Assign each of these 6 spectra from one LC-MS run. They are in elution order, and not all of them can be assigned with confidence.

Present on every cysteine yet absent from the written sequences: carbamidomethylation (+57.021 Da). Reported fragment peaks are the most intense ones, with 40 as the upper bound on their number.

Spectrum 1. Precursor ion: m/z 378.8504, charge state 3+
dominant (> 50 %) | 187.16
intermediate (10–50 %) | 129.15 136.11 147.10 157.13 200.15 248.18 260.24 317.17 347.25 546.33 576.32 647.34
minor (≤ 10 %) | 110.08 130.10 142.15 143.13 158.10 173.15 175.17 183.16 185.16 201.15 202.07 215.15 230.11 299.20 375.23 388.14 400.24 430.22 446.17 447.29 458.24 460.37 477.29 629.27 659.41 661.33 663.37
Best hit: not identified

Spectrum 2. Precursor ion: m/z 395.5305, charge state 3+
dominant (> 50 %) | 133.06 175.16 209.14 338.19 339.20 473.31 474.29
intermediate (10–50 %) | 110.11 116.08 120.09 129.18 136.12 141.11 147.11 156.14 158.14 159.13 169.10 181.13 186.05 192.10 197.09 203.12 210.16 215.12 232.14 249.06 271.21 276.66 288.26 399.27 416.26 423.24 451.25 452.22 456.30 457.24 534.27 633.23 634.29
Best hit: no reliable match

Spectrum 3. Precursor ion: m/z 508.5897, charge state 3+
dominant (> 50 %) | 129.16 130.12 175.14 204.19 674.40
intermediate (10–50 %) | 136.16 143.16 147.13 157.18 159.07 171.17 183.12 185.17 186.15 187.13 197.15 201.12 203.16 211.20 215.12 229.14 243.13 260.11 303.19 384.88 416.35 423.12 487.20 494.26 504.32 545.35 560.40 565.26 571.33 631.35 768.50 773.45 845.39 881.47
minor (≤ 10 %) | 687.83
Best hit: no confident match

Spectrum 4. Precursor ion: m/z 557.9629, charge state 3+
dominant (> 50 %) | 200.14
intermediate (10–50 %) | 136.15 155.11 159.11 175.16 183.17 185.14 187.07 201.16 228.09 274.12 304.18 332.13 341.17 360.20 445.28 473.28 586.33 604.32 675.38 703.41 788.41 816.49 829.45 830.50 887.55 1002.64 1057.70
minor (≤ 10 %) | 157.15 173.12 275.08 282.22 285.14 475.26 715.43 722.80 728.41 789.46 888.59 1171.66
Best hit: NLICNGLVLAEDGRK
Estimated confidence: high
Runners-up: none in contention
Chemical formula: C70H122N22O23S
Calculated monoisotopic mass: 1670.8774 Da
Error: -6.3 ppm
Share of listed intensity explained: 54%
Bonds covered: 10 of 14
From protein: isoleucine--tRNA ligase (AB1Y20_019694, A0AB34JWM9)
Order not fixed by the main ion series: N1-L2, G6-L7, G13-K15
Peak labels:
a2 200.14
b2 228.09
y2-H2O 285.14
b3 341.17
y3 360.20
a4 473.28
y4 475.26
y11++ 586.33
y5 604.32
y6 675.38
y13++ 722.80
y7 788.41
y7 13C 789.46
y8 887.55
y8 13C 888.59
y10 1057.70
y11 1171.66

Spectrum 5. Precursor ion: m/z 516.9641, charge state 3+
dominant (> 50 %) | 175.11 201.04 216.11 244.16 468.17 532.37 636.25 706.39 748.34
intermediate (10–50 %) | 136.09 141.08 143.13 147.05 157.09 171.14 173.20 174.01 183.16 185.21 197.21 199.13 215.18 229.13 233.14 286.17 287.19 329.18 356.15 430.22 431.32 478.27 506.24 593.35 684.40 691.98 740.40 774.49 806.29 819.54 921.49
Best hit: unknown

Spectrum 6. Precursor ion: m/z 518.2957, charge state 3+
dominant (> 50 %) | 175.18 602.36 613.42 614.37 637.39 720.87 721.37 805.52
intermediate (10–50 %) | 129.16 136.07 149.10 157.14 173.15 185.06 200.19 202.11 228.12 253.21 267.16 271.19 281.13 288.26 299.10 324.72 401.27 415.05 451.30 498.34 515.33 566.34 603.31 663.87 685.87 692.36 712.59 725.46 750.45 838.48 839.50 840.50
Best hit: RAPPPPPRAAAAGAPR
Estimated confidence: fairly high
Runners-up: none in contention
Chemical formula: C68H113N25O17
Calculated monoisotopic mass: 1551.8746 Da
Error: -6.0 ppm
Share of listed intensity explained: 23%
Bonds covered: 5 of 15
From protein: Protein-tyrosine sulfotransferase (AB1Y20_016606, A0AB34ID39)
Order not fixed by the main ion series: R1-A2, R8-A9, A10-P15
Peak labels:
a1 129.16
y1-H2O 157.14
y1 175.18
a2 200.19
b2 228.12
y9+++ 281.13
y12++ 566.34
y7 613.42
y14++ 663.87

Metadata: Taxon: Prymnesium parvum. Experimental condition: strain: 12B1; material: lyophilized cell pellet; extract: tryptic peptides (urea/SDS lysate). Peptides were generated by digestion with trypsin. The peptide ions were fragmented by HCD; the mass spectrometer was Orbitrap Fusion. Low-resolution MS/MS; allow 0.5 m/z on fragment masses.